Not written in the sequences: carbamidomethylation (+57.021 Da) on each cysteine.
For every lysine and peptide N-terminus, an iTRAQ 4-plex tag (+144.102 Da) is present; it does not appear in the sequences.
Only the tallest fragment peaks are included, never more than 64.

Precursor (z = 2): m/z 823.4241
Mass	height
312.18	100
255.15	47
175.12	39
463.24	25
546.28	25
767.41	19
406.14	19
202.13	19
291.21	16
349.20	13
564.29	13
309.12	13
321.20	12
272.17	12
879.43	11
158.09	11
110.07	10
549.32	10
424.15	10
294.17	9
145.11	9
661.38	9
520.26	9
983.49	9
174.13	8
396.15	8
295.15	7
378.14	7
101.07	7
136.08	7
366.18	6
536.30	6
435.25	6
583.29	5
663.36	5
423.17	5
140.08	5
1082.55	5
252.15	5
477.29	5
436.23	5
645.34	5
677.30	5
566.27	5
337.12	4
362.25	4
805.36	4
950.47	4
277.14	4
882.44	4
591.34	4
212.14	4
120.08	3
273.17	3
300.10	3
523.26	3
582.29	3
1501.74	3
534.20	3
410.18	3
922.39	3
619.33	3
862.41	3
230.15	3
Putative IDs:
- GFNTVTDAIGVDHR (99%)
Precursor error: -0.3 ppm
Taxon: Mus musculus
Observed mass: 1644.834 Da
Residues the ladder does not order: G10-D12
Labelled peaks:
imm H	110.07
imm F	120.08
tag ion	145.11
y1-NH3	158.09
a1	174.13
y1	175.12
b1	202.13
y2-H2O	294.17
y2-NH3	295.15
y2	312.18
a2	321.20
b2	349.20
y3-NH3	410.18
a3	435.25
b3	463.24
a4	536.30
b4-H2O	546.28
b4	564.29
y5-NH3	566.27
y5	583.29
b5-H2O	645.34
b5	663.36
y7	767.41
b7	879.43
y8	882.44
b8	950.47
y9	983.49
y10	1082.55

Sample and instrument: Organism(s): Mus musculus. Sample details: material: sperm; itraq mix: Cmtm4 knockout and wild type. The proteins underwent trypsin digestion. Spectra from Q Exactive.